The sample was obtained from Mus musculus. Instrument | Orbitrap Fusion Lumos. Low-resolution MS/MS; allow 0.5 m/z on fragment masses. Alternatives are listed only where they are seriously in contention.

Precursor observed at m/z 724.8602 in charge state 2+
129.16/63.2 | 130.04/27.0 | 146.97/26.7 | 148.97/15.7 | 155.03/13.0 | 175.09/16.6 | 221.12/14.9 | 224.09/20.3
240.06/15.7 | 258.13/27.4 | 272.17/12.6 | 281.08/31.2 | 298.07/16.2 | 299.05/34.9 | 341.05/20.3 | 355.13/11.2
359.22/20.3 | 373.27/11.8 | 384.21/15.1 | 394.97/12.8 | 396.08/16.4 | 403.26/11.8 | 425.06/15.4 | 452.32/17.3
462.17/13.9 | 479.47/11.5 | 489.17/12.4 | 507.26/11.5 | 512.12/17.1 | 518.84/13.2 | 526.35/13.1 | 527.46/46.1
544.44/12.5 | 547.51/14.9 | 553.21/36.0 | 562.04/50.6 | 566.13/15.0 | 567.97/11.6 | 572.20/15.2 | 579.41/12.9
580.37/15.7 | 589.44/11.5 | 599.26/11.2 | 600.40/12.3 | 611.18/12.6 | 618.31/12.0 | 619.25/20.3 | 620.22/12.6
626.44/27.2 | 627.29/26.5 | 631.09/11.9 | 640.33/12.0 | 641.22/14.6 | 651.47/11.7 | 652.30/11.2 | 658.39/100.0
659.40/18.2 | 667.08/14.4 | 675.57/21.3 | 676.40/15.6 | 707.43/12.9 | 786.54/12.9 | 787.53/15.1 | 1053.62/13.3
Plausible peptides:
- IDS[+79.9663]PGLKPASQQK [99%]
PTMs: phosphorylation on S3 | Elemental formula: C59H102N17O23P | Monoisotopic mass: 1447.7072 Da | Mass error: -0.9 ppm | Backbone bonds with an ion: 5 of 12 | From protein: Tight junction protein 1 (Tjp1, P39447) | Location: 910-922 | Neutral mass: 1447.706 Da | Residues whose order the peaks leave open: I1-S3, P4-L6, P8-S10
What each peak is: [(129.16, "y1-H2O"), (146.97, "y1"), (258.13, "y2-NH3"), (298.07, "b3-H3PO4"), (396.08, "b3"), (403.26, "y3"), (452.32, "b5-H3PO4"), (527.46, "y10 2+"), (562.04, "y11-H3PO4 2+"), (640.33, "y6-H2O"), (658.39, "y6"), (659.40, "y6 iso1"), (786.54, "y7"), (1053.62, "y10")]